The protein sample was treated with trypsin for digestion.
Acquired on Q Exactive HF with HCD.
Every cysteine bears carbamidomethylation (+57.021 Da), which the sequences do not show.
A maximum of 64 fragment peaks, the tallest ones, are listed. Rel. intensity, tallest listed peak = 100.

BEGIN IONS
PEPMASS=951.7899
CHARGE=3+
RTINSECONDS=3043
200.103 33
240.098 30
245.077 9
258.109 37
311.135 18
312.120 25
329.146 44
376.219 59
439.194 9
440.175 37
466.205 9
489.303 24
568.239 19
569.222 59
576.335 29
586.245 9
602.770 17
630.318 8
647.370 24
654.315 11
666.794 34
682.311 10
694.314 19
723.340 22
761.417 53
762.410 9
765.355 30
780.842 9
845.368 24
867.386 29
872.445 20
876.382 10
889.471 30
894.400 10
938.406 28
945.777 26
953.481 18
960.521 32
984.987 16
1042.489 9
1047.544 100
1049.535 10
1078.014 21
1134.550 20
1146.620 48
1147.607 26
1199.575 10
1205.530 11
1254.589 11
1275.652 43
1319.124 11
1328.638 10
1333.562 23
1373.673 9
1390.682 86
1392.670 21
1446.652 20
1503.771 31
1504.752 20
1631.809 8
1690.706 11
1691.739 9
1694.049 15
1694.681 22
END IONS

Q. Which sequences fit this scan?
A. QAEQELADAHEQLN[+0.9840]EVSAQNASISAAK
ID confidence: 0.95

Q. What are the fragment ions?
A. 200.103 is b2, 240.098 is int. EQ-H2O, 245.077 is int. N[+0.9840]E, 258.109 is int. EQ, 311.135 is b3-H2O, 312.120 is b3-NH3, 329.146 is b3, 376.219 is y4, 439.194 is b4-H2O, 440.175 is b4-NH3, 466.205 is int. AHEQ, 489.303 is y5, 568.239 is b5-H2O, 569.222 is b5-NH3, 576.335 is y6, 586.245 is b5, 602.770 is b11-H2O 2+, 647.370 is y7, 666.794 is b12-H2O 2+, 682.311 is b6-NH3, 723.340 is b13-H2O 2+, 761.417 is y8, 780.842 is b14-H2O 2+, 845.368 is b15-H2O 2+, 867.386 is b8-H2O, 872.445 is y9-NH3, 889.471 is y9, 945.777 is parent-H2O 3+, 960.521 is y10, 984.987 is y19 2+, 1042.489 is y20 2+, 1047.544 is y11, 1078.014 is y21 2+, 1134.550 is y22 2+, 1146.620 is y12, 1254.589 is y24-NH3 2+, 1275.652 is y13, 1319.124 is y25-NH3 2+, 1333.562 is b12-NH3, 1373.673 is y14-NH3, 1390.682 is y14, 1446.652 is b13-NH3, 1503.771 is y15, 1631.809 is y16, 1690.706 is b15-NH3

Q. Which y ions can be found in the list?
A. y4, y5, y6, y7, y8, y9, y10, y11, y12, y13, y14, y15, y16, y19, y20, y21 and y22.

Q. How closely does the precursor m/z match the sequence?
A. We calculate m/z 951.7881, so the error is +1.9 ppm.

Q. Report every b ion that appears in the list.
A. b2, b3 and b5.